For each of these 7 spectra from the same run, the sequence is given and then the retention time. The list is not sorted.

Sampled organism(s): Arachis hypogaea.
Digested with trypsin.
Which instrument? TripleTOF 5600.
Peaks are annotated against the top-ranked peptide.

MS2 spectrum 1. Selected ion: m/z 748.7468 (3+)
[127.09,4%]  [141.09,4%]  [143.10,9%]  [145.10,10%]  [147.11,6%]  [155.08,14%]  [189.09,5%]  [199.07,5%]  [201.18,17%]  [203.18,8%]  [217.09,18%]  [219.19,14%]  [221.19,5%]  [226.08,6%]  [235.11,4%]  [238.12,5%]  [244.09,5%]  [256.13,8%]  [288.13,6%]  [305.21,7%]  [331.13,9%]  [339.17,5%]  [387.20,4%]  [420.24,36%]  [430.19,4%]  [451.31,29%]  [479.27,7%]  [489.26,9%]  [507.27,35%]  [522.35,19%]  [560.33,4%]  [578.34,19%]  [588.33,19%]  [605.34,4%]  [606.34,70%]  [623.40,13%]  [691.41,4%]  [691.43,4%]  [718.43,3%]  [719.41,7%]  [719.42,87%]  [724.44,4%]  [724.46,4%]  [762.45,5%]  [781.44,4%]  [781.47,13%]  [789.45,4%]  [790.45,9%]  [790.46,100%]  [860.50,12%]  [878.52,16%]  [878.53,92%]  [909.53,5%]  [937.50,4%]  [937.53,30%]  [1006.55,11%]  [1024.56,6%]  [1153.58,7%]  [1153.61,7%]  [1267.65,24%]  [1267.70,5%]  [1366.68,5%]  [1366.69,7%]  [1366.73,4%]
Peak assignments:
- 451.31: y1 +K(itraq8)
- 522.35: y2 +A
- 623.40: y3 +T
- 724.44: y4 +T
- 781.47: y5 +G
- 878.53: y6 +P
- 420.24: b1 +(itraq8)-D
- 507.27: b2 +S
- 606.34: b3 +V
- 719.42: b4 +L
- 790.46: b5 +A
- 937.53: b6 +F
- 1024.56: b7 +S
- 1153.61: b8 +E
- 1267.65: b9 +N
- 1366.73: b10 +V
- 860.50: y6-H2O
- 489.26: b2-H2O
- 588.33: b3-H2O
- 1006.55: b7-H2O
- 479.27: a2
- 578.34: a3
- 691.43: a4
- 909.53: a6
- 127.09: internal-PG-CO
- 155.08: internal-PG
- 226.08: internal-EN-H2O
- 235.11: internal-FS
- 238.12: internal-PGT-H2O
- 244.09: internal-EN
- 256.13: internal-PGT
- 331.13: internal-SEN
Best hit: (itraq8)-DSVLAFSENVPGTTAK(itraq8), high
RT: 26.0 min

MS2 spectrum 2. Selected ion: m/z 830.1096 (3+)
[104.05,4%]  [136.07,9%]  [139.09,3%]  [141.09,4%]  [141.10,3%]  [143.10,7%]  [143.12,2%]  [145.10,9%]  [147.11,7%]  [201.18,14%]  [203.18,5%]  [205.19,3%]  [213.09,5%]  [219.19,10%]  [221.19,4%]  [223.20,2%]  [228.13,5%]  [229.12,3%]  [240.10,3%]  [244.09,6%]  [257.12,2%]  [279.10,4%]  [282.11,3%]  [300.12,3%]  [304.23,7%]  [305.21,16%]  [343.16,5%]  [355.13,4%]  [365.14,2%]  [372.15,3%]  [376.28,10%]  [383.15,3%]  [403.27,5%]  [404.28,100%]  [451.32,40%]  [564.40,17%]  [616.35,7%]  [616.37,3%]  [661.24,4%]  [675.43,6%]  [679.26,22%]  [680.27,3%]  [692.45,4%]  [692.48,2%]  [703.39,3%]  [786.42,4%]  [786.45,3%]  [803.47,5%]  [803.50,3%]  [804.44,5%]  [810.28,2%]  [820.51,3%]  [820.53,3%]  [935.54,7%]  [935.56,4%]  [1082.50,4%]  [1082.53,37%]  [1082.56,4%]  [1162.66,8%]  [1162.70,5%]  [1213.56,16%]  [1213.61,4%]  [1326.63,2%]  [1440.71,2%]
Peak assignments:
- 451.32: y1 +K(itraq8)
- 564.40: y2 +I
- 692.45: y3 +Q
- 820.51: y4 +Q
- 935.54: y5 +D
- 1162.66: y8 +GGL
- 404.28: b1 +(itraq8)-V
- 616.35: b3 +PD
- 703.39: b4 +S
- 804.44: b5 +T
- 1082.53: b7 +YD
- 1213.56: b8 +M
- 1326.63: b9 +I
- 1440.71: b11 +GG
- 675.43: y3-NH3
- 803.50: y4-NH3
- 786.42: b5-H2O
- 376.28: a1
- 213.09: internal-PD
- 228.13: internal-IGG
- 229.12: internal-LD
- 244.09: internal-DQ
- 257.12: internal-QQ
- 279.10: internal-YD
- 343.16: internal-GGLD
- 679.26: internal-PDSTYD
- 104.05: immonium M
- 136.07: immonium Y
- 305.21: cleaved tag
Best hit: (itraq8)-VPDSTYDMIGGLDQQIK(itraq8), high
RT: 35.6 min

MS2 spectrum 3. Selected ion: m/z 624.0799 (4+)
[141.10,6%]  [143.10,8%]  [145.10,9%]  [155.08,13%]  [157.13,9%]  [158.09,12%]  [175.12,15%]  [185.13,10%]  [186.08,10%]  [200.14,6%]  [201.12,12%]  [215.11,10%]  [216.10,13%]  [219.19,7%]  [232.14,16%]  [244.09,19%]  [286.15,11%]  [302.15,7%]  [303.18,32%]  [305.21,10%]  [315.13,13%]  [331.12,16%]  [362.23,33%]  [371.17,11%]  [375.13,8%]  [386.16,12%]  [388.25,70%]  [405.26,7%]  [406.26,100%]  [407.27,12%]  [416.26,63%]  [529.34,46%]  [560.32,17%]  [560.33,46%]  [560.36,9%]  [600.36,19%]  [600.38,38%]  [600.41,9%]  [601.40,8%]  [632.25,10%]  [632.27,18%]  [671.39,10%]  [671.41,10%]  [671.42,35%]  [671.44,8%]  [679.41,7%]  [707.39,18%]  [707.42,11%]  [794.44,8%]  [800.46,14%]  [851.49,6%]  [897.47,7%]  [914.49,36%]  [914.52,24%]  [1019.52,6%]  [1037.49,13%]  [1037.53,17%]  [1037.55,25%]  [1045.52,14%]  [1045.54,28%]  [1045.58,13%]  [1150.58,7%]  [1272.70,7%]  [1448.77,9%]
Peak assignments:
- 175.12: y1 +R
- 232.14: y2 +G
- 303.18: y3 +A
- 416.26: y4 +L
- 529.34: y5 +I
- 600.38: y6 +A
- 671.42: y7 +A
- 800.46: y8 +E
- 914.49: y9 +N
- 1045.54: y10 +M
- 1272.70: y12 +NL
- 406.26: b1 +(itraq8)-T
- 560.33: b3 +PG
- 707.39: b4 +F
- 794.44: b5 +S
- 1037.53: b8 +GAD
- 1150.58: b9 +L
- 1448.77: b12 +ANL
- 158.09: y1-NH3
- 215.11: y2-NH3
- 286.15: y3-NH3
- 897.47: y9-NH3
- 1019.52: b8-H2O
- 679.41: a4
- 216.10: internal-SGA
- 302.15: internal-PGF
- 315.13: internal-NEA
- 331.12: internal-SGAD
- 375.13: internal-MNE
- 386.16: internal-NEAA
- 305.21: cleaved tag
Best hit: (itraq8)-TPGFSGADLANLMNEAAILAGR, high
RT: 57.6 min

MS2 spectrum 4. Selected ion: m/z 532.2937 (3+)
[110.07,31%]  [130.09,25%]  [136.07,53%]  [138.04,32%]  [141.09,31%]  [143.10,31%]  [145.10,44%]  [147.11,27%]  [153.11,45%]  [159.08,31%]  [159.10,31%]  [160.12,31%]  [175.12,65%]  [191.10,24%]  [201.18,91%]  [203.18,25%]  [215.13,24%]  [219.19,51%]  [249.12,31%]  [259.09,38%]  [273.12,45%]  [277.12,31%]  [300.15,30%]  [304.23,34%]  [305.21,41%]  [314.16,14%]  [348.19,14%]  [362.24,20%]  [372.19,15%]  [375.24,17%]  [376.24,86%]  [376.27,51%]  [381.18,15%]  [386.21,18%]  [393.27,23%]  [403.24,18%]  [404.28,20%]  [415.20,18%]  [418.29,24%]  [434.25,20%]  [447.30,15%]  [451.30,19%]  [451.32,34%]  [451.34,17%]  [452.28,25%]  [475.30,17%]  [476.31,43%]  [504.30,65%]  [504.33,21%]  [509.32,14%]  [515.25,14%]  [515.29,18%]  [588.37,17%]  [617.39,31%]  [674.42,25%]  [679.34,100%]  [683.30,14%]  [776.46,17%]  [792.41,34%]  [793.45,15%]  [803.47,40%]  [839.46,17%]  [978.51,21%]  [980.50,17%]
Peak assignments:
- 175.12: y1 +R
- 403.24: y3 +LD
- 679.34: y5 +FE
- 792.41: y6 +I
- 978.51: y8 +GE
- 504.30: b2 +(itraq8)-AQ
- 617.39: b3 +L
- 674.42: b4 +G
- 803.47: b5 +E
- 273.12: y2-NH3
- 386.21: y3-NH3
- 515.25: y4-NH3
- 476.31: a2
Best hit: (itraq8)-AQLGEIFELDR, high
RT: 41.3 min

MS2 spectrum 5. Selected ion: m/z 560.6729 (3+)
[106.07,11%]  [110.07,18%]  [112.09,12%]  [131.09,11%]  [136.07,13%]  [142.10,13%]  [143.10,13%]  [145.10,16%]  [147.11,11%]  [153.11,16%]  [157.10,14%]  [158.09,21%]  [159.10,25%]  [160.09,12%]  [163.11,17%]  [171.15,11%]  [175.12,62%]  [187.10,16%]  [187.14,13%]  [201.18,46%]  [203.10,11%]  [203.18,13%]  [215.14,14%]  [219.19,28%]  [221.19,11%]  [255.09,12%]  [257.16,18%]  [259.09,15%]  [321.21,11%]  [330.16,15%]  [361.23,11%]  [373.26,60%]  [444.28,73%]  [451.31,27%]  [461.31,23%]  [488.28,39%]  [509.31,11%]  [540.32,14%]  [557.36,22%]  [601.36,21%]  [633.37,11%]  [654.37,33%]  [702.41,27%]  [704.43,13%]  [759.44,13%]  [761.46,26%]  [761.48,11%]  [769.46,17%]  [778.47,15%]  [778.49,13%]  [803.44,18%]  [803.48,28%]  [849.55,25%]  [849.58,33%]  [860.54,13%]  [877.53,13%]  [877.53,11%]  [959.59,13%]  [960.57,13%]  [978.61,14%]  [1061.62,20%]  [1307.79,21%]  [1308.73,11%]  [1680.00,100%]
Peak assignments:
- 175.12: y1 +R
- 373.26: y3 +VV
- 488.28: y4 +D
- 601.36: y5 +L
- 702.41: y6 +T
- 461.31: b1 +(itraq8)-R
- 361.23: b3++ +LF
- 778.49: b4 +G
- 877.53: b5 +V
- 978.61: b6 +T
- 540.32: b7++ +T
- 654.37: b9++ +LD
- 158.09: y1-NH3
- 257.16: y2-NH3
- 557.36: b2-NH3
- 704.43: b3-NH3
- 761.46: b4-NH3
- 860.54: b5-NH3
- 960.57: b6-H2O
- 1061.62: b7-H2O
- 849.55: a5
- 1680.00: parent
- 330.16: internal-TLD
- 112.09: immonium R-NH3
Best hit: (itraq8)-RLFGVTTLDVVR, high
RT: 26.9 min

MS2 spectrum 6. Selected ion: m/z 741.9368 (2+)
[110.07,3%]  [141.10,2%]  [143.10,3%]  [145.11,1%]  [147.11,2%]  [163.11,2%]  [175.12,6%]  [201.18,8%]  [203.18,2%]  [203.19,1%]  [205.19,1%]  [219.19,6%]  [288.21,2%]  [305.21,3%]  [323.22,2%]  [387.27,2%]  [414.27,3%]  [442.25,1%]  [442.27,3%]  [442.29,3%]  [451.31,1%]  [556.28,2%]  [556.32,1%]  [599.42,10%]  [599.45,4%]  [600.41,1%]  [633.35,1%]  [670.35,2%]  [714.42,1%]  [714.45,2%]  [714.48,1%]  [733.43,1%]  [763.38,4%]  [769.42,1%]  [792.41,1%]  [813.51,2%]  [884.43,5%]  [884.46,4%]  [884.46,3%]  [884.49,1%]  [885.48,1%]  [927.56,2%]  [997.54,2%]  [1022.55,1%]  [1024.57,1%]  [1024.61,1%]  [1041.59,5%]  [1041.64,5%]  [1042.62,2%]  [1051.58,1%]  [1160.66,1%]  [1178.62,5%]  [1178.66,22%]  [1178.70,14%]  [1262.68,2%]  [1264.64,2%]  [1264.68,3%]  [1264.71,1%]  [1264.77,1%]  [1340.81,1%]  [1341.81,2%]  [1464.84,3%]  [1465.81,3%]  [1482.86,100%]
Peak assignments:
- 175.12: y1 +R
- 288.21: y2 +I
- 387.27: y3 +V
- 599.42: y5 +IV
- 714.45: y6 +D
- 813.51: y7 +V
- 927.56: y8 +N
- 1041.59: y9 +N
- 442.27: b1 +(itraq8)-H
- 556.32: b2 +N
- 670.35: b3 +N
- 769.42: b4 +V
- 884.46: b5 +D
- 997.54: b6 +I
- 1024.57: y9-NH3
- 1178.66: b8-NH3
- 414.27: a1
- 733.43: parent-NH3++
- 1482.86: parent
- 110.07: immonium H
- 305.21: cleaved tag
Best hit: (itraq8)-HNNVDIVVIR, high
RT: 12.4 min

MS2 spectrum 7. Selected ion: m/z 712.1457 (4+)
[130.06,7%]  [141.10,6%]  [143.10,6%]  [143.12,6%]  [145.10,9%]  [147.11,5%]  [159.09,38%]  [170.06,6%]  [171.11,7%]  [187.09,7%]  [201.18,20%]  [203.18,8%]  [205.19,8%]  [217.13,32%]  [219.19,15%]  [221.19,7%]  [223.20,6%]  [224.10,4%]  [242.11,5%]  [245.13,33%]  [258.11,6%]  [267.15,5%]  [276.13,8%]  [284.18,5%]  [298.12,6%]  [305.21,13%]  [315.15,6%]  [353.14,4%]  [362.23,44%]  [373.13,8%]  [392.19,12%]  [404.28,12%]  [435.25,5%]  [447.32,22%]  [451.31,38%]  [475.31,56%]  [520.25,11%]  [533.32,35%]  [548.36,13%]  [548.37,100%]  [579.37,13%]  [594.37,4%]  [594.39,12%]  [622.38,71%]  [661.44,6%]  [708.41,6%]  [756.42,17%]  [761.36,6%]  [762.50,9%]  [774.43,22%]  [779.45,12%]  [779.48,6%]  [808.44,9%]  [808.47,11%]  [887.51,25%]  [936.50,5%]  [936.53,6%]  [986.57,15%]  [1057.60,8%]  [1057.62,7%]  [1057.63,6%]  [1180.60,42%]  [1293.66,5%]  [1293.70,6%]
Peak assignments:
- 451.31: y1 +K(itraq8)
- 548.37: y2 +P
- 661.44: y3 +L
- 762.50: y4 +T
- 362.23: b1 +(itraq8)-G
- 475.31: b2 +I
- 622.38: b3 +F
- 808.47: b4 +W
- 936.53: b5 +Q
- 1180.60: b7 +ED
- 1293.66: b8 +I
- 447.32: a2
- 594.39: a3
- 217.13: internal-PF-CO
- 245.13: internal-PF
- 258.11: internal-QE
- 276.13: internal-FQ
- 373.13: internal-QED
- 392.19: internal-PFF
- 520.25: internal-PFFQ
- 159.09: immonium W
- 305.21: cleaved tag
Best hit: (itraq8)-GIFWQEDIIPFFQSATLPK(itraq8), high
RT: 58.5 min